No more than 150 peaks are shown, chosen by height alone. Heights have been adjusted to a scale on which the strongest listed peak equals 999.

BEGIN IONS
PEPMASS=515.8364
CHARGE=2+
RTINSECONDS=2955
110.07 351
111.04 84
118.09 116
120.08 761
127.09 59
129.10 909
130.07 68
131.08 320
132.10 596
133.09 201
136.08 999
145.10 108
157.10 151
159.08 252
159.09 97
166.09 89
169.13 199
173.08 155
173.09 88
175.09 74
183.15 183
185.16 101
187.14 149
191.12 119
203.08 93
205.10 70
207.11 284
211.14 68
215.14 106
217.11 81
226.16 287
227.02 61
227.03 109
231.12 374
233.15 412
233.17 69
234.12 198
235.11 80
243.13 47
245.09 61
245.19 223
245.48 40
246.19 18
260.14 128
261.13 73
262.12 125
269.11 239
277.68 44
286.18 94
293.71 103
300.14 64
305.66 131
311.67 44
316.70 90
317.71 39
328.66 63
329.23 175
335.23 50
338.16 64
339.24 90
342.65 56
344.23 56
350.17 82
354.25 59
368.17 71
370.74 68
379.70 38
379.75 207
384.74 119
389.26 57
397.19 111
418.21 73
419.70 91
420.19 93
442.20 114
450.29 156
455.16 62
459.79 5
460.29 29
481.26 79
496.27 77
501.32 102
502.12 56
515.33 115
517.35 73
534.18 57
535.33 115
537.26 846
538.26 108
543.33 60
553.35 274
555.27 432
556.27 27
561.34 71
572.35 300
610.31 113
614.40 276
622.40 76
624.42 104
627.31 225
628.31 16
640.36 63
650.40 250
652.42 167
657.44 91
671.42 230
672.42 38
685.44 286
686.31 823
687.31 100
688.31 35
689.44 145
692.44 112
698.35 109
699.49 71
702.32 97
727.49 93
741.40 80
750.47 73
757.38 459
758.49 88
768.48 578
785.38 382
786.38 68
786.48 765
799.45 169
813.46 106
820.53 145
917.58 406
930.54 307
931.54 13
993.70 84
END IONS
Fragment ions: 132.10 y1 +I; 233.15 y2 +T; 692.44 y6; 820.53 y7 +K; 917.58 y8 +P; 211.14 b2 +LP; 339.24 b3 +K; 614.40 b5 +KF; 727.49 b6 +I; 450.29 b8(2+) +AT; 215.14 y2-H2O; 286.18 y3-H2O; 183.15 a2; 699.49 a6; 120.08 immonium F
Candidate: LPKKFIATI
Estimated probability: 0.99
Mods: none; Monoisotopic mass: 1029.6587 Da; Error: -0.4 ppm; Bonds covered: 7 of 8; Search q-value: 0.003; From protein: Major facilitator superfamily domain-containing protein 12 (MFSD12, Q6NUT3); Protein positions: 308-316; Protein's organism: Homo sapiens; Stretches of unproven order: K4-F5

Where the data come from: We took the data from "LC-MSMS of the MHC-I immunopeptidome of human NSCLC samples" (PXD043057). Derived from Homo sapiens. Recorded for this sample: material: lung tumor tissue; clinical group: non-small cell lung carcinoma; extract: MHC class I immunoprecipitation (W6/32), eluted peptides. No enzymatic digestion preceded the measurement of these peptides. Mass spectrometer: orbitrap.